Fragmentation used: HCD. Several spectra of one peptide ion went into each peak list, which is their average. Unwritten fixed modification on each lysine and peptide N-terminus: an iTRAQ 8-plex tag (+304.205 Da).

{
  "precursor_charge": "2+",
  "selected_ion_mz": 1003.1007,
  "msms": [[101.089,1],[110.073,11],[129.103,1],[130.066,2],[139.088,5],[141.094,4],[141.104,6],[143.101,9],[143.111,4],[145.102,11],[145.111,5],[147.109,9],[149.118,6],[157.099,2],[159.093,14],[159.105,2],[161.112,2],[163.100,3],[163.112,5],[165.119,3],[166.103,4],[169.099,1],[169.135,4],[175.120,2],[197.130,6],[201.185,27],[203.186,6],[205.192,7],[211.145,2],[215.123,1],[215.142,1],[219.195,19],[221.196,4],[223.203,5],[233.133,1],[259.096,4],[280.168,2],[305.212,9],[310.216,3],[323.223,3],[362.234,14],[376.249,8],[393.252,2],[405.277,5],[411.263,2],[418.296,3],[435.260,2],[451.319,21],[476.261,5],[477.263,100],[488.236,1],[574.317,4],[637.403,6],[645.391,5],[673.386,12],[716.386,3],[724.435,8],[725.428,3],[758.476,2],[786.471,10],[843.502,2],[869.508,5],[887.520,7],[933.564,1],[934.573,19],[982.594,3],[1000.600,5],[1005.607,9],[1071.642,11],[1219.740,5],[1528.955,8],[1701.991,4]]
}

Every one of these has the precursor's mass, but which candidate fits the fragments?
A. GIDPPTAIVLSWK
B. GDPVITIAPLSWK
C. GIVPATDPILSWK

Option: B; peptide: GDPVITIAPLSWK. Counting the matched b and y ions gives 4 for A, 15 for B and 6 for C.

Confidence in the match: secure, 99%
Labelled peaks: y1 +K at 451.32, y2 +W at 637.40, y3 +S at 724.44, y5 +PL at 934.57, y6 +A at 1005.61, y8 +TI at 1219.74, y11 +PVI at 1528.96, b1 +G at 362.23, b2 +D at 477.26, b3 +P at 574.32, b4 +V at 673.39, b5 +I at 786.47, b6 +T at 887.52, b7 +I at 1000.60, b8 +A at 1071.64, b6-H2O at 869.51, b7-H2O at 982.59, a4 at 645.39, a5 at 758.48, AP-CO internal at 141.10, AP internal at 169.10, PV-CO internal at 169.14, PV internal at 197.13, PL internal at 211.15, IT internal at 215.14, PVI internal at 310.22, PVIT internal at 411.26, immonium W at 159.09, tag ion at 305.21, y3 isotope at 725.43